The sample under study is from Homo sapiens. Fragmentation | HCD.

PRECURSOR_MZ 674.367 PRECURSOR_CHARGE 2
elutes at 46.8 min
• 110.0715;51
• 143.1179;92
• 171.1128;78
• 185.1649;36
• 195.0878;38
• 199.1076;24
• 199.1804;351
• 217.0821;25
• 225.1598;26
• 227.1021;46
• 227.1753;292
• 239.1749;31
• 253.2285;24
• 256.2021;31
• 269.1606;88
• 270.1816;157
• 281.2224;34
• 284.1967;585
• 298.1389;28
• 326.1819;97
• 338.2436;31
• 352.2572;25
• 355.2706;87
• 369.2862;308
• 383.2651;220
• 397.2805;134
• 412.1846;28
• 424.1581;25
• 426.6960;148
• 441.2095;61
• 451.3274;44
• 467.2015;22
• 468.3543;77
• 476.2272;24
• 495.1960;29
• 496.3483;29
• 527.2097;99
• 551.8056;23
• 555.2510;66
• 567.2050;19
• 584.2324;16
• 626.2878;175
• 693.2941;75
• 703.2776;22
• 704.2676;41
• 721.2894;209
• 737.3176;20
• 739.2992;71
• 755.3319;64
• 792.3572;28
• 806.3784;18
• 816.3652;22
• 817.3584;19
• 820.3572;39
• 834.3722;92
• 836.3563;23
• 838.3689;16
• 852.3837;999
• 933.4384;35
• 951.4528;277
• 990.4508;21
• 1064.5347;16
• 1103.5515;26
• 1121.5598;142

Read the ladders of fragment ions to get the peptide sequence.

Precursor m/z 674.367 at 2+ works out to 1346.719 Da neutral mass.

y ladder, starting at 19.018 for water plus a proton, read from the C-terminus:
y2 269.1606: +250.1428 = possibly H + L/I
y3 326.1819: +57.0213 = G
y4 441.2095: +115.0276 = D
y5 555.2510: +114.0415 = N
y6 626.2878: +71.0368 = A
y7 755.3319: +129.0441 = E
y8 852.3837: +97.0518 = P
y9 951.4528: +99.0691 = V
y10 1064.5347: +113.0819 = L/I
y11 1121.5598: +57.0251 = G
The gap from the last y ion to the whole peptide (MH+) is 226.17, which corresponds to a gap consistent with L/I + L/I

b-ion ladder, read starting at the N-terminus, from a single proton (1.007):
b2 227.1753: +226.1680 = a gap consistent with L/I + L/I
b3 284.1967: +57.0214 = G
b4 397.2805: +113.0838 = L/I
b5 496.3483: +99.0678 = V

These steps get as far as <226.1680>GLVPEANDG<250.1428>, leaving the gaps open. I and L are not distinguished.

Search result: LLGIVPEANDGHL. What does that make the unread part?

Gap 226.1680 -> LL (226.168)
Gap 250.1428 -> HL (250.143)
Peptide mass: 1346.719 Da (calculated).

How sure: 0.99
Identified fragments:
y8	852.3837
b3	284.1967
a2	199.1804
a4	369.2862
b2	227.1753
y9	951.4528
internal LGIV	383.2651
y6	626.2878
internal GIV	270.1816
y8^2+	426.6960
y11	1121.5598
b4	397.2805
internal PEAND	527.2097
y3	326.1819
internal LG-28	143.1179
y8-18	834.3722
y2	269.1606
internal LG	171.1128
a5	468.3543
y5	555.2510
y7	755.3319
y4	441.2095
H immonium	110.0715
internal PE	227.1021
internal GH	195.0878
y9-18	933.4384
a3	256.2021
b5	496.3483
internal PEA	298.1389
internal PEAN	412.1846
y11-18	1103.5515
internal NDGH	424.1581
internal PE-28	199.1076
y9^2+	476.2272
y7-18	737.3176
internal PEANDG	584.2324
y10	1064.5347